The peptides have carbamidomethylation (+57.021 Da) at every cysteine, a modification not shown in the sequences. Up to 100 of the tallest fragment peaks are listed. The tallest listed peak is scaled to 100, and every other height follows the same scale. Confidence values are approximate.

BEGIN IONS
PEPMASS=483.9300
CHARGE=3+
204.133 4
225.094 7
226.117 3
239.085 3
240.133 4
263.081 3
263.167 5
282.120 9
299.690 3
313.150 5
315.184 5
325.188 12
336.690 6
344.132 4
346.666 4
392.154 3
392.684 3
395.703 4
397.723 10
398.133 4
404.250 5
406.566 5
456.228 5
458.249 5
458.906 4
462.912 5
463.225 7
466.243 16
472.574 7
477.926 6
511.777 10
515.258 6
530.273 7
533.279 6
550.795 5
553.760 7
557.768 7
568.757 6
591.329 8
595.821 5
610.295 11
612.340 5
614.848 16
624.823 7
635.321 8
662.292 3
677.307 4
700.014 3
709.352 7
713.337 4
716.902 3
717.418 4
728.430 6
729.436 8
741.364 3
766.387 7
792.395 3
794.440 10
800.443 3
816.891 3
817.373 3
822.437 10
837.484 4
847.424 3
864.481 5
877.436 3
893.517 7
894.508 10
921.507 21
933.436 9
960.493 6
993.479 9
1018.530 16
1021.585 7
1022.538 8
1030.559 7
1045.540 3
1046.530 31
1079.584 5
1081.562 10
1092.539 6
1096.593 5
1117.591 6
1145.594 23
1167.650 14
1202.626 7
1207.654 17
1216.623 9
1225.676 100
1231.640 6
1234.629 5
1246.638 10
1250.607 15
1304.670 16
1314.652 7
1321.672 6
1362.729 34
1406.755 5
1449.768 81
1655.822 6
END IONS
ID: SHGFHRPNLVTGK
Assignment confidence: almost certain
Formula: C64H100N22O17 | Monoisotopic mass: 1448.7637 Da | Matched intensity: 43% | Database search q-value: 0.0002 | Source protein: RNA polymerase II-associated protein 1 (Rpap1, Q80TE0) | Location: 201-213 | Precursor neutral mass: 1448.768 Da | Stretches of unproven order: H5-R6, P7-N8, G12-K13
Ions assigned: {"204.133": "y2", "404.250": "y4", "728.430": "y7", "1021.585": "y9", "1225.676": "y11", "1362.729": "y12", "225.094": "b2", "282.120": "b3", "933.436": "b8", "1046.530": "b9", "1145.594": "b10", "1246.638": "b11", "1207.654": "y11-H2O", "515.258": "b9-NH3^2+", "1018.530": "a9", "1117.591": "a10", "477.926": "prec-H2O^3+", "1449.768": "prec", "325.188": "int. PNL"}

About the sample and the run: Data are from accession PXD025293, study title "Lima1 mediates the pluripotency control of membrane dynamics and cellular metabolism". Sample origin: Mus musculus. The protease used was trypsin. Source instrument: timsTOF Pro. Fragment peaks have been charge-reduced to 1+ wherever their charge could be determined.